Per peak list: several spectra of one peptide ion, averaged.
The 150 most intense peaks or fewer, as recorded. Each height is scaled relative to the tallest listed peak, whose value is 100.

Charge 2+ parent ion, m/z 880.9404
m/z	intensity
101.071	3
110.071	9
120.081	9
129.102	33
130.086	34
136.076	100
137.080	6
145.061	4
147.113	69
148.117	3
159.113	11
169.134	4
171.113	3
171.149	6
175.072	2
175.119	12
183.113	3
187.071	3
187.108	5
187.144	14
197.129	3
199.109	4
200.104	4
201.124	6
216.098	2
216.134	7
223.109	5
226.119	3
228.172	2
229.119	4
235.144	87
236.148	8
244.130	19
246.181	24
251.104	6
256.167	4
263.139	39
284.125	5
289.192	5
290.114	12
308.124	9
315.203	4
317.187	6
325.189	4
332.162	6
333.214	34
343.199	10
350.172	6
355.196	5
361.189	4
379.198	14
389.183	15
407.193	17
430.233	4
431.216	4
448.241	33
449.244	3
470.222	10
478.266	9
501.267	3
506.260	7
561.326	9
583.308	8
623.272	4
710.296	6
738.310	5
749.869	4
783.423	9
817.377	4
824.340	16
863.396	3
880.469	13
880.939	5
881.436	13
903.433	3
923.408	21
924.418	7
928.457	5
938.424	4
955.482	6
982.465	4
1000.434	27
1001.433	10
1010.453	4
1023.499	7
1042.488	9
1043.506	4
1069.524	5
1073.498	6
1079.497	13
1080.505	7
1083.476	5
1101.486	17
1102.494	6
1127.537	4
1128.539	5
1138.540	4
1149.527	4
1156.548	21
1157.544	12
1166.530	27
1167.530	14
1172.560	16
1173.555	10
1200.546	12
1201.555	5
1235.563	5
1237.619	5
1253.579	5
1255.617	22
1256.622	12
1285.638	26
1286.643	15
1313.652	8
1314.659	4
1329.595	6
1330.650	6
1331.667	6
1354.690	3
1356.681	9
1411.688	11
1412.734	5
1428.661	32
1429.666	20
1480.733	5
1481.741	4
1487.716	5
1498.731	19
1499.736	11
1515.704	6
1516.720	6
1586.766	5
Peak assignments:
| m/z | ion |
|---|---|
| 129.102 | y1-18 |
| 130.086 | y1-17 |
| 147.113 | y1 |
| 148.117 | y1 M+1 |
| 228.172 | y2-18 |
| 246.181 | y2 |
| 315.203 | y3-18 |
| 333.214 | y3 |
| 355.196 | b3 |
| 430.233 | y4-18 |
| 431.216 | y4-17 |
| 448.241 | y4 |
| 449.244 | y4 M+1 |
| 561.326 | y5 |
| 880.939 | prec^2+ |
| 1172.560 | a11 |
| 1173.555 | a11 M+1 |
| 1200.546 | b11 |
| 1201.555 | b11 M+1 |
| 1285.638 | a12 |
| 1286.643 | a12 M+1 |
| 1313.652 | b12 |
| 1314.659 | b12 M+1 |
| 1428.661 | b13 |
| 1429.666 | b13 M+1 |
| 1487.716 | a14 |
| 1515.704 | b14 |
| 1516.720 | b14 M+1 |
Best match: (+42.01)-NVVILDTGC(+57.02)AN(+0.98)LN(+0.98)SVK, 0.70; alternatively (+42.01)-N(+0.98)VVILDTGC(+57.02)ANLN(+0.98)SVK, 0.20
Positional isomers that this scan does not fully resolve.
Taxon: Escherichia coli

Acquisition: Source species: Escherichia coli. Note that fragmentation was by HCD.